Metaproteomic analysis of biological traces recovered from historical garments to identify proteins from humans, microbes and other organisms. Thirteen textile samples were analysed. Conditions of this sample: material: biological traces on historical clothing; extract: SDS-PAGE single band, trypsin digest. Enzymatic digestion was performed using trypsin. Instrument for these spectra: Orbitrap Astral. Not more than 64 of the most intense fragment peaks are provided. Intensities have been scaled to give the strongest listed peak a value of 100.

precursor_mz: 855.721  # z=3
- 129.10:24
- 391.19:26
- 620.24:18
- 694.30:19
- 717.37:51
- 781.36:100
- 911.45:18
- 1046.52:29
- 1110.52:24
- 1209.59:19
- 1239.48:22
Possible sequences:
1) SKEDSFEM[Oxidation]EGTVVDTLPNTM[Oxidation]FR | weak, 60%
Fragment matches: y6++ at 391.19; b11-H2O++ at 620.24; b6 at 694.30; y6-CH4SO at 717.37; y6 at 781.36; y9-CH4SO at 1046.52; y9 at 1110.52; y10 at 1209.59; b11-H2O at 1239.48